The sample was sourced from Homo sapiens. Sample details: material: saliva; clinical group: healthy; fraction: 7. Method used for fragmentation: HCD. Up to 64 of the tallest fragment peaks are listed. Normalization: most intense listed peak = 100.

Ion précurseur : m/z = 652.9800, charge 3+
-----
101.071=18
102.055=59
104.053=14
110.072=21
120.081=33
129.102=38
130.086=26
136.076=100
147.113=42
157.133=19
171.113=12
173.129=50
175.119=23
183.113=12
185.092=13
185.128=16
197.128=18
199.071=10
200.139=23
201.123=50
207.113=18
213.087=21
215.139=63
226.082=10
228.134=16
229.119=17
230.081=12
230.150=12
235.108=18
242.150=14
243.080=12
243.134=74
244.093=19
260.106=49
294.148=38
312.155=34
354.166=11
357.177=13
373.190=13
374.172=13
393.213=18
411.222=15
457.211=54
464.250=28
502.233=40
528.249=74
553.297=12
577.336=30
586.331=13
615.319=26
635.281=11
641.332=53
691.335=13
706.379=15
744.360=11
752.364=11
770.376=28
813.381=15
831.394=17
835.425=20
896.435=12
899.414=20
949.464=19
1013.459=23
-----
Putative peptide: LEMQIESLNEELAYM(+15.99)K [firm]
Mods: oxidation on M15
Chemical formula: C84H137N19O30S2
Mass error: -2.0 ppm
Bond coverage: 14 of 15
Precursor neutral mass: 1955.918 Da
Identified fragments: 136.076 (immonium Y); 528.249 (y4+); 243.134 (b2+); 215.139 (a2+); 102.055 (immonium E); 457.211 (y3+); 641.332 (y5+); 201.123 (SL internal); 173.129 (SL-CO internal); 260.106 (MQ internal); 147.113 (y1+); 502.233 (b4+); 294.148 (y2+); 129.102 (y1-H2O+); 577.336 (y5-CH4SO+); 464.250 (y4-CH4SO+); 770.376 (y6+); 130.086 (y1-NH3+); 615.319 (b5+); 200.139 (LN-CO internal); 1013.459 (y8+); 835.425 (y7-CH4SO+); 899.414 (y7+); 244.093 (NE internal); 949.464 (y8-CH4SO+); 157.133 (LA-CO internal); 101.071 (immonium Q); 235.108 (AY internal); 207.113 (AY-CO internal); 393.213 (y3-CH4SO+); 831.394 (b7+); 185.128 (LA internal); 228.134 (LN internal); 706.379 (y6-CH4SO+); 813.381 (b7-H2O+); 104.053 (immonium M); 242.150 (QI internal); 374.172 (b3+); 357.177 (LNE internal); 373.190 (MQI internal); 230.150 (y2-CH4SO+); 183.113 (SL-H2O internal); 744.360 (b6+); 752.364 (y6-H2O+); 226.082 (NE-H2O internal)